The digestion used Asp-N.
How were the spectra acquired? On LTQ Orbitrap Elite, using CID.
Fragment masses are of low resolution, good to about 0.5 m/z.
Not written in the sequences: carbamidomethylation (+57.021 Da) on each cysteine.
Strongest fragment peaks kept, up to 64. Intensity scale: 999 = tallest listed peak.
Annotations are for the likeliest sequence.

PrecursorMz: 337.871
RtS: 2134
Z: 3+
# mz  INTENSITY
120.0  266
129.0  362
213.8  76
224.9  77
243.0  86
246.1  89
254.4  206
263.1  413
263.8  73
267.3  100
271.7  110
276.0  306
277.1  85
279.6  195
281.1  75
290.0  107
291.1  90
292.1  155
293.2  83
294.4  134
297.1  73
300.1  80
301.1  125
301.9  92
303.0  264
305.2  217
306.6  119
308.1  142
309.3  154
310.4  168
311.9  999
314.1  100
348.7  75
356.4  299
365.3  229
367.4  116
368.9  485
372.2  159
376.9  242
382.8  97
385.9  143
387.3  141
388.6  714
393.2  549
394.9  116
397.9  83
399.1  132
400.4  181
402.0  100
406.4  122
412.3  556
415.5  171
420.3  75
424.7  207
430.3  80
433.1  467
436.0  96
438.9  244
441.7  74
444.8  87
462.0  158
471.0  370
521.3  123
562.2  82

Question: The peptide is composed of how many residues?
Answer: Number of residues: 9.

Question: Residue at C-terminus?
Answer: Residue: alanine (A).

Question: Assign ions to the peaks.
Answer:
365.3,y3
521.3,y5
368.9,y7^2
433.1,y8^2
276.0,b2
397.9,b7^2
462.0,b8^2

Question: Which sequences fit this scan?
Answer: FKSKGVFKA, 99%

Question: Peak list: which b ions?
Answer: b2, b7 and b8.